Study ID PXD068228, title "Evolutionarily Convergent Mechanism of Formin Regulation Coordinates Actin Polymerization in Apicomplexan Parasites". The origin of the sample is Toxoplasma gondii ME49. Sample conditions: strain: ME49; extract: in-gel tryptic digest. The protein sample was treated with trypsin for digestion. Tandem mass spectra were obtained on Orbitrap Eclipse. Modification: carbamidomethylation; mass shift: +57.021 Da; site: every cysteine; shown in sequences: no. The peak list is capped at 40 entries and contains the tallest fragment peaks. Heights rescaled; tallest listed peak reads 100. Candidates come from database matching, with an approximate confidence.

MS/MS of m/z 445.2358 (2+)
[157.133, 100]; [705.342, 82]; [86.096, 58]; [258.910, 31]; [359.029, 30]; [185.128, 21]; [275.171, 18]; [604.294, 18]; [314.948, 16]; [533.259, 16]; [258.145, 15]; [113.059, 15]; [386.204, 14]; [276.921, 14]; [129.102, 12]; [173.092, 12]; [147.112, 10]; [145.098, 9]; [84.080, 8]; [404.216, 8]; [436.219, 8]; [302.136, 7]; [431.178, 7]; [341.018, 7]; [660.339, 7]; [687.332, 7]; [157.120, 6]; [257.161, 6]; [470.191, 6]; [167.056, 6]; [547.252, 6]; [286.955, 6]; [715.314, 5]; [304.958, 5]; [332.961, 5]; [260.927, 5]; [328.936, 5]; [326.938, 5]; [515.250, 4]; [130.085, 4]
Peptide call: AITAEEQK (0.99)
Molecular formula: C37H64N10O15
Calculated monoisotopic mass: 888.4553 Da
Precursor mass error: +2.0 ppm
Share of listed intensity explained: 70%
Backbone bonds with an ion: 6 of 7
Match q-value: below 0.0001
Protein match: 60S ribosomal protein L13 (RPL13, A0A125YII1)
Taxon: Toxoplasma gondii
Observed mass: 888.457 Da
What each peak is: 84.080 is immonium K-NH3; 86.096 is immonium L/I; 129.102 is y1-H2O; 130.085 is y1-NH3; 145.098 is internal-TA-CO; 147.112 is y1; 157.133 is a2; 173.092 is internal-TA; 185.128 is b2; 257.161 is y2-H2O; 258.145 is y2-NH3; 275.171 is y2; 302.136 is internal-TAE; 386.204 is y3-H2O; 404.216 is y3; 431.178 is internal-TAEE; 515.250 is y4-H2O; 533.259 is y4; 604.294 is y5; 687.332 is y6-H2O; 705.342 is y6